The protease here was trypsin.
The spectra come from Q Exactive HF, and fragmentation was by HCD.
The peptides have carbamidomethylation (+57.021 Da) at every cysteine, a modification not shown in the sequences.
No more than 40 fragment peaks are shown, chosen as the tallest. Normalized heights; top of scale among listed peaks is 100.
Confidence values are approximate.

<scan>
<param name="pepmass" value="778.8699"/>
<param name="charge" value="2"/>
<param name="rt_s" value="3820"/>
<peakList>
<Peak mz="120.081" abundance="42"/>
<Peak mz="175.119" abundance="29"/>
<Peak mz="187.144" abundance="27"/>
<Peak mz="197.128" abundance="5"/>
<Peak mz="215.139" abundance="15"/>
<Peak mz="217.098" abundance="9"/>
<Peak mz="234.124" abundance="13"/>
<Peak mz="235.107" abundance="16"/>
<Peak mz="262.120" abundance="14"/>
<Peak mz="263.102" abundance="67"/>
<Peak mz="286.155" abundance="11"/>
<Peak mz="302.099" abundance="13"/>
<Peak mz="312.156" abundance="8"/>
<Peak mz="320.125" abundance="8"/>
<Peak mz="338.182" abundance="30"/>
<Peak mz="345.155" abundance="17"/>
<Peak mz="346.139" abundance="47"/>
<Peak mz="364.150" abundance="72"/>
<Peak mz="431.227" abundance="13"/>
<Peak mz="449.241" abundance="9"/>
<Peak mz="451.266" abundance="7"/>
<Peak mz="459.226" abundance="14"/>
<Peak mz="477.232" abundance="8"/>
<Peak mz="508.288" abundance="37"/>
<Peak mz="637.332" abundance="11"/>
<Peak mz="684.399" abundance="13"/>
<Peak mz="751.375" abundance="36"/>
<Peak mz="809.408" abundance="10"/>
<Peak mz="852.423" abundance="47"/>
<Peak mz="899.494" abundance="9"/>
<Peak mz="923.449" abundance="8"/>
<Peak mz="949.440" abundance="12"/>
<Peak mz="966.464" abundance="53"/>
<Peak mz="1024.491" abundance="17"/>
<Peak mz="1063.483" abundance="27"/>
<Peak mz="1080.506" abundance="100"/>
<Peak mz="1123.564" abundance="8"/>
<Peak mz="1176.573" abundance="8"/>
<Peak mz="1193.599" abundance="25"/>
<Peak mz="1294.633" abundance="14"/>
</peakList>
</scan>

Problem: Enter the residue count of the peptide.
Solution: Its length is 13 residues.

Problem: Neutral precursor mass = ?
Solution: Mass (neutral) 1555.725 Da, computed as (m/z − 1.00728) × 2.

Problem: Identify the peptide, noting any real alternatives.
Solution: FDTLNNTNEGLYR
Certainty: 0.99

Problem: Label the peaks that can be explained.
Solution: 1080.506 -> y9 | 364.150 -> b3 | 263.102 -> b2 | 966.464 -> y8 | 346.139 -> b3-H2O | 852.423 -> y7 | 120.081 -> immonium F | 508.288 -> y4 | 751.375 -> y6 | 338.182 -> y2 | 175.119 -> y1 | 1063.483 -> y9-NH3 | 187.144 -> int TL-CO | 1193.599 -> y10 | 235.107 -> a2 | 215.139 -> int TL | 1294.633 -> y11 | 459.226 -> b4-H2O | 949.440 -> y8-NH3 | 637.332 -> y5 | 449.241 -> a4 | 1176.573 -> y10-NH3 | 477.232 -> b4 | 451.266 -> y3 | 197.128 -> int TL-H2O

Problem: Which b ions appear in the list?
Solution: b2, b3 and b4.

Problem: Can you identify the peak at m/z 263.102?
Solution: What appears at m/z 263.102 is b2, namely the first 2 residues (FD), charge 1+.

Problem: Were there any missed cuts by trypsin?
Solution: None present.

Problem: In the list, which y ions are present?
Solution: y1, y2, y3, y4, y5, y6, y7, y8, y9, y10 and y11.